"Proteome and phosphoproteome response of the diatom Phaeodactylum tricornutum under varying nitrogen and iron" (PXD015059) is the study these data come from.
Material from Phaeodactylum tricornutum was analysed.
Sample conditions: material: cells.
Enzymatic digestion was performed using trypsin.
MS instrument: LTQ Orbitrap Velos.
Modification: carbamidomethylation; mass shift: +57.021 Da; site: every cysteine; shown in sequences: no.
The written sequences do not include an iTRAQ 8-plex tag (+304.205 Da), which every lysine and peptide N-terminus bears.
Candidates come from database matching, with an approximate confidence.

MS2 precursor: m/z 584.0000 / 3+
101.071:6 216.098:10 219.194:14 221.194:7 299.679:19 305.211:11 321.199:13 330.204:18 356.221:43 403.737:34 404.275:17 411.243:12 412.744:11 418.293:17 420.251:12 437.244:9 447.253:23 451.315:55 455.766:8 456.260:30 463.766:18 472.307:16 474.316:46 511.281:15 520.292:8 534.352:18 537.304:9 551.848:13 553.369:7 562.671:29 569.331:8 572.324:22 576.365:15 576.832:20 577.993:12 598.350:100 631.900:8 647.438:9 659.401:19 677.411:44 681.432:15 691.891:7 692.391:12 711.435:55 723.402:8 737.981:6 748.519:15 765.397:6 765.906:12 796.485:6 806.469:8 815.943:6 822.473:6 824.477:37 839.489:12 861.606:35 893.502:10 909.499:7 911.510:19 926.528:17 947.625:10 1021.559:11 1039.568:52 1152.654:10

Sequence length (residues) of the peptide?
10 residues in total.

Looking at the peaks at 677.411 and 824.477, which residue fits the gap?
They sit 147.066 apart, and that matches phenylalanine (F) (residue mass 147.068).

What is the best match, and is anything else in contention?
1) VATTFSQLM(+15.99)K, probable, 90%

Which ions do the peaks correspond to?
Imm-Q 101.071 | int(SQ) 216.098 | y2²⁺ 299.679 | tag ion 305.211 | y3²⁺ 356.221 | b1 404.275 | y4²⁺ 420.251 | y1 451.315 | y5²⁺ 463.766 | y2-CH4SO 534.352 | y6²⁺ 537.304 | parent-CH4SO³⁺ 562.671 | b3 576.365 | parent-H2O³⁺ 577.993 | y2 598.350 | y3-CH4SO 647.438 | b4-H2O 659.401 | b4 677.411 | y3 711.435 | a5 796.485 | b5-H2O 806.469 | y4-NH3 822.473 | b5 824.477 | y4 839.489 | b6-H2O 893.502 | y5-NH3 909.499 | b6 911.510 | y5 926.528 | b7-H2O 1021.559 | b7 1039.568 | b8 1152.654